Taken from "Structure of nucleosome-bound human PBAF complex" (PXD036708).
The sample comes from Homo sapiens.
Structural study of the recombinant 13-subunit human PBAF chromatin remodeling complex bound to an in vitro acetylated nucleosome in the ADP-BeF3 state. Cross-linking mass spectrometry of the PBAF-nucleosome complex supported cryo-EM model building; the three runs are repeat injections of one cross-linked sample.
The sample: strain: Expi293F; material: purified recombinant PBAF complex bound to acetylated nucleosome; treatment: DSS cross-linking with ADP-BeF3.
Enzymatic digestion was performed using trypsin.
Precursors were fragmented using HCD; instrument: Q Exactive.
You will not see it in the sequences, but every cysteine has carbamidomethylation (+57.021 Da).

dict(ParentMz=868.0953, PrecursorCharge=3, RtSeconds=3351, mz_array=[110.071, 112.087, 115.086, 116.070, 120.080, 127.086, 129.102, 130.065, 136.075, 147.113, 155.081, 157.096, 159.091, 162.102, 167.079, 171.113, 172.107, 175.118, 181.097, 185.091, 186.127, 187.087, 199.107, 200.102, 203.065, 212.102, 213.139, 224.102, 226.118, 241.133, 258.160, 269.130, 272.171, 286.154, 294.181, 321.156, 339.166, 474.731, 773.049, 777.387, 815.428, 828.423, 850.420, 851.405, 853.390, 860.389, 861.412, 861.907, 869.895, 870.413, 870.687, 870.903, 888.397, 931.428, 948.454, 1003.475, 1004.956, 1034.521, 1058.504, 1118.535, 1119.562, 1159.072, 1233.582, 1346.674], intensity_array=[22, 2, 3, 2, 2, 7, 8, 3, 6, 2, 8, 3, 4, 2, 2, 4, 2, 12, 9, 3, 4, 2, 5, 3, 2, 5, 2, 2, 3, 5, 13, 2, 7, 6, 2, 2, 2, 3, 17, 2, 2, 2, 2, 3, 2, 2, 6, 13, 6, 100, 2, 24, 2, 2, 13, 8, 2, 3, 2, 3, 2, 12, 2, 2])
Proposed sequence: WVPTLPNSSHHLDAVPCSTTINR (0.90)
Chemical formula: C113H176N34O35S; Error: -4.5 ppm; Intensity explained: 30%; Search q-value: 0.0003; Protein: SWI/SNF-related matrix-associated actin-dependent regulator of chromatin subfamily B member 1 (SMARCB1, Q12824); Location: 131-153; Taxon: Homo sapiens; Neutral mass: 2601.264 Da; Specificity: one end was not made by the enzyme
Peak assignments:
mz,ion
110.071,imm(H)
112.087,imm(R-NH3)
159.091,imm(W)
175.118,y1+
258.160,a2+
286.154,b2+
474.731,y8++
773.049,y21+++
851.405,y7+
931.428,y8-NH3+
948.454,y8+
1003.475,y18++
1119.562,b10+
1159.072,y21++
1233.582,y11+
1346.674,y12+